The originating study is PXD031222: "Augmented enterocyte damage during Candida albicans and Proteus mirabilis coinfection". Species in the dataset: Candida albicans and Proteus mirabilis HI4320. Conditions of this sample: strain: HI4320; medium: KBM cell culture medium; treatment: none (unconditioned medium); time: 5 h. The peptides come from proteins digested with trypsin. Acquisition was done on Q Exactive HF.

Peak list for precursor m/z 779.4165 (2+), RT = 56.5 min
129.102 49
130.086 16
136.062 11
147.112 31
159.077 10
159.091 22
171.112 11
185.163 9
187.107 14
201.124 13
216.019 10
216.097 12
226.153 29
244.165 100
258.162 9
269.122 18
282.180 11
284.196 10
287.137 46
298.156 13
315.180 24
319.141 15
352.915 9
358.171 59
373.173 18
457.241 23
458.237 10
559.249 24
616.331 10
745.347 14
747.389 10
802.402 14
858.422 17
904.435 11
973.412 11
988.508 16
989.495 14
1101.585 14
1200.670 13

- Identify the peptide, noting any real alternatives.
  ASQAVLSVWKEDPK
Chance of being right: 99%
Other contenders: none in contention

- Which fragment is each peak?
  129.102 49 y(1)-H2O
130.086 16 y(1)-NH3
136.062 11 ?
147.112 31 y(1)
159.077 10 b(2)
159.091 22 imm(W)
171.112 11 AV internal
185.163 9 ?
187.107 14 SV internal
201.124 13 LS internal
216.019 10 ?
216.097 12 SQ internal
226.153 29 y(2)-H2O
244.165 100 y(2)
258.162 9 ?
269.122 18 b(3)-H2O
282.180 11 ?
284.196 10 AVL internal
287.137 46 b(3)
298.156 13 ?
315.180 24 WK internal
319.141 15 ?
352.915 9 ?
358.171 59 b(4)
373.173 18 KED internal
457.241 23 b(5)
458.237 10 ?
559.249 24 WKED internal
616.331 10 y(5)
745.347 14 ?
747.389 10 ?
802.402 14 y(6)
858.422 17 ?
904.435 11 ?
973.412 11 ?
988.508 16 y(8)
989.495 14 ?
1101.585 14 y(9)
1200.670 13 y(10)

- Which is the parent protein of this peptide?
  Metal resistance protein (PMI0440, B4EV21, Proteus mirabilis), residues 140 to 153.

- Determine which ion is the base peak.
  What appears at m/z 244.165 is y(2), namely the last 2 residues (PK), charge 1+.

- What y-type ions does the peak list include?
  y1, y2, y5, y6, y8, y9 and y10.

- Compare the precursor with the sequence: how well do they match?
  The m/z calculates to 779.4172, so the error is -0.9 ppm.